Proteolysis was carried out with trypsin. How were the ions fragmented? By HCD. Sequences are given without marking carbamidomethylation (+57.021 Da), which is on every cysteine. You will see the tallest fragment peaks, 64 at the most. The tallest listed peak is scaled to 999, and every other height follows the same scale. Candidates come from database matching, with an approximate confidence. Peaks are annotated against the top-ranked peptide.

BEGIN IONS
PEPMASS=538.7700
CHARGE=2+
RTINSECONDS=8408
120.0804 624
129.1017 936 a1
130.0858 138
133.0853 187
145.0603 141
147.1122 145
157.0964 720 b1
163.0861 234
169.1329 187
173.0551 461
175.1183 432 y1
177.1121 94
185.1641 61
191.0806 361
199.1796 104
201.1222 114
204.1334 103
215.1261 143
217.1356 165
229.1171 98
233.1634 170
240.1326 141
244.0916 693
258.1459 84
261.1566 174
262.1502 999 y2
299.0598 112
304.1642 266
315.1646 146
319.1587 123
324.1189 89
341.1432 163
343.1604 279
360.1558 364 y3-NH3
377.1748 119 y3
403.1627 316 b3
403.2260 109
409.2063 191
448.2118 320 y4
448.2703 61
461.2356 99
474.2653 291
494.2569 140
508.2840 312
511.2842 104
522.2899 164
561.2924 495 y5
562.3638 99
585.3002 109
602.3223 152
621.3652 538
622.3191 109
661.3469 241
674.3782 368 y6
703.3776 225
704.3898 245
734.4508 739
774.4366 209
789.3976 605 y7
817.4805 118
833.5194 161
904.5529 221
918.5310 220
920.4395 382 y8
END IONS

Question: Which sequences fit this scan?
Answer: (carb)-LMDLLADSR [99%]

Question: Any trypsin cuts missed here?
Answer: No missed cleavages.

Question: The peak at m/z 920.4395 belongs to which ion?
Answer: m/z: 920.4395 | Ion: y8 | Description: the last 8 residues (MDLLADSR), charge 1+

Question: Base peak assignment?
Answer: Ion y2 is the peak at m/z 262.1502: the last 2 residues (SR), charge 1+.

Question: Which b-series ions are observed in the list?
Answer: b1 and b3.